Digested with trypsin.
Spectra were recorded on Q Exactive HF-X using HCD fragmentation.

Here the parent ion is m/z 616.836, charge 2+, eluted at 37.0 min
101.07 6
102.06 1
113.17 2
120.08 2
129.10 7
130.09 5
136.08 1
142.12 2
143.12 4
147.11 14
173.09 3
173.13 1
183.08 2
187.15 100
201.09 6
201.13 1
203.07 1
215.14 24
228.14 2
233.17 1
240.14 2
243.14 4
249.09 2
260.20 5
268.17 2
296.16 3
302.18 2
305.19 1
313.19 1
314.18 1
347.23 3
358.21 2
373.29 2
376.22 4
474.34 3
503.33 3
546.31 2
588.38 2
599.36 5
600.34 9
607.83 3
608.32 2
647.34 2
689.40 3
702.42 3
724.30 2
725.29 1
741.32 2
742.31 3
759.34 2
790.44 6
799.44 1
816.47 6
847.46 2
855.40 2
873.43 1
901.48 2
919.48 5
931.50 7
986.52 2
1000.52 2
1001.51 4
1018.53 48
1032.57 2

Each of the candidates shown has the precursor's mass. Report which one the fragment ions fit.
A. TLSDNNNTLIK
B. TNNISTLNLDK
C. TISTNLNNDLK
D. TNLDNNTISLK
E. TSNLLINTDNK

A.

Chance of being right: 0.99
Fragment matches: y(1) 147.11, y(2) 260.20, y(3) 373.29, y(4) 474.34, y(5) 588.38, y(6) 702.42, y(7) 816.47, y(8) 931.50, y(9) 1018.53, b(2) 215.14, b(3) 302.18, b(7) 759.34, y(1)-H2O 129.10, y(1)-NH3 130.09, y(7)-NH3 799.44, y(9)-H2O 1000.52, y(9)-NH3 1001.51, b(7)-H2O 741.32, b(7)-NH3 742.31, a(2) 187.15, precursor-H2O 2+ 607.83, precursor-NH3 2+ 608.32, internal LS-CO 173.13, internal LS 201.13, internal SD 203.07
Probable second peptide in the scan: EAIETADGVTVK, charge 2, m/z 616.83; its peaks: b(2) 201.09, b(3) 314.18, y(3) 347.23, y(5) 503.33, y(7) 689.40, y(8) 790.44, y(9) 919.48, y(10) 1032.57